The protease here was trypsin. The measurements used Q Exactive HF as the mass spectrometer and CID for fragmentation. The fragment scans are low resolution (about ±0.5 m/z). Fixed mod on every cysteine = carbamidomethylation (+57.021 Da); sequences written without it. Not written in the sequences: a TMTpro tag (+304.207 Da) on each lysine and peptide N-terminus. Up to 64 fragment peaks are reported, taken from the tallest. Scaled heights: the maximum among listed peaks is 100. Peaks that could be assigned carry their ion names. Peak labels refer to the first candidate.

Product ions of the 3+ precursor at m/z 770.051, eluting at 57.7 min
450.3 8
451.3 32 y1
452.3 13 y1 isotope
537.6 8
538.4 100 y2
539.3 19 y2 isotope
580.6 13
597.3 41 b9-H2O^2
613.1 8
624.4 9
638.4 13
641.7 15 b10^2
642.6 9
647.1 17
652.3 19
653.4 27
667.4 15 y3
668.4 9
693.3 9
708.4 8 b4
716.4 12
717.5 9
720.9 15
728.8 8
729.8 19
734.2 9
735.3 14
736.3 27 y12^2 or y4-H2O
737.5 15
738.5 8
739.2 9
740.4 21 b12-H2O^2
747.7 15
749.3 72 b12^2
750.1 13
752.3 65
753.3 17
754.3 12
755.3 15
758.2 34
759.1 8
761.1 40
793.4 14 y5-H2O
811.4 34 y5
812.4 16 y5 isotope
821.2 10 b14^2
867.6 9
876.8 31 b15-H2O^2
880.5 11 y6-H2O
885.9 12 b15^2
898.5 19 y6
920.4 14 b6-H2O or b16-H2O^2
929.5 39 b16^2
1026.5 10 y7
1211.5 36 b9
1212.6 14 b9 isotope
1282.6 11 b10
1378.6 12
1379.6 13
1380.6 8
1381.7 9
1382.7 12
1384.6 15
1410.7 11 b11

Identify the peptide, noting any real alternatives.
SNDSETSSVAQSGSESK
Certainty: high, 99%